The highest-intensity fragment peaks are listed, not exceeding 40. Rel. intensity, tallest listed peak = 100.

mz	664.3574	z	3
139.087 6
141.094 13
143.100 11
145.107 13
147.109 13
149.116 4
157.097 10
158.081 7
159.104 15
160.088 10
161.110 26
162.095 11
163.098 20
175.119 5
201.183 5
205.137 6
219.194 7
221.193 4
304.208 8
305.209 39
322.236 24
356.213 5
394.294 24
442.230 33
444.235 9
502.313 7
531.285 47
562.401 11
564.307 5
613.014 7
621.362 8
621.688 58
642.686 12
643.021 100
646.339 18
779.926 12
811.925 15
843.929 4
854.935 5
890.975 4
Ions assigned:
| m/z | ion |
|---|---|
| 643.02 | p-CH4SO^3 |
| 175.12 | y1 |
Proposed peptides:
* [iTRAQ8plex]-M[Oxidation]M[Oxidation]ESLAQK[iTRAQ8plex]QER (60%)
* other (40%)
Measured neutral mass: 1990.050 Da

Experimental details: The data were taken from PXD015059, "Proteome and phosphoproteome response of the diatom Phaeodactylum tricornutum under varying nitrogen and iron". The origin of the sample is Phaeodactylum tricornutum. Recorded for this sample: material: cells. enzyme=trypsin. The spectra were recorded on LTQ Orbitrap Velos.